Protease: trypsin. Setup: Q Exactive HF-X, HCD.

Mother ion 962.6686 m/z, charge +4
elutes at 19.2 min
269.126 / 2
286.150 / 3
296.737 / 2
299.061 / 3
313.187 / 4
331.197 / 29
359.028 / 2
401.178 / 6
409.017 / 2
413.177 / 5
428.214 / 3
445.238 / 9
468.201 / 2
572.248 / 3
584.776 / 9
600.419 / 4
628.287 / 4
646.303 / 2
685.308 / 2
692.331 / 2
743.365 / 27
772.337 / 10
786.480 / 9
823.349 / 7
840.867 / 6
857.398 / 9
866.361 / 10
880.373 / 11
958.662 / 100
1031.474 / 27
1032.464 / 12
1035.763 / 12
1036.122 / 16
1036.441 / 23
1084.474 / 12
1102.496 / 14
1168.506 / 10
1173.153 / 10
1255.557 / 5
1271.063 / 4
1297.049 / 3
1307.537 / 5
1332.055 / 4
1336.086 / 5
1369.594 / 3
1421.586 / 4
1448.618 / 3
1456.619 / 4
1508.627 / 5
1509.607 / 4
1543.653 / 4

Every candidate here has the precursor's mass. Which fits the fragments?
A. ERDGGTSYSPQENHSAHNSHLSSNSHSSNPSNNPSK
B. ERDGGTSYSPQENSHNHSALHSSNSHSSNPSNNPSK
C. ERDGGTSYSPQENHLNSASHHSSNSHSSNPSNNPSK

Which one? B, ERDGGTSYSPQENSHNHSALHSSNSHSSNPSNNPSK.

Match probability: 99%
Interpreted peaks:
y3	331.197
y4	445.238
y6	646.303
y7	743.365
y8	857.398
y10	1031.474
y11²⁺	584.776
y12	1255.557
y12²⁺	628.287
y13	1369.594
y13²⁺	685.308
y14	1456.619
y15	1543.653
y15²⁺	772.337
y16²⁺	840.867
y24²⁺	1271.063
b2	286.150
b3	401.178
b8	866.361
b12	1307.537
b13	1421.586
b14	1508.627
b15²⁺	823.349
b16²⁺	880.373
b20²⁺	1084.474
b24²⁺	1297.049
b29³⁺	1035.763
b33³⁺	1173.153
y3-H2O	313.187
y4-NH3	428.214
b2-NH3	269.126
b9-H2O²⁺	468.201
b25-NH3²⁺	1332.055
int(NPSN)	413.177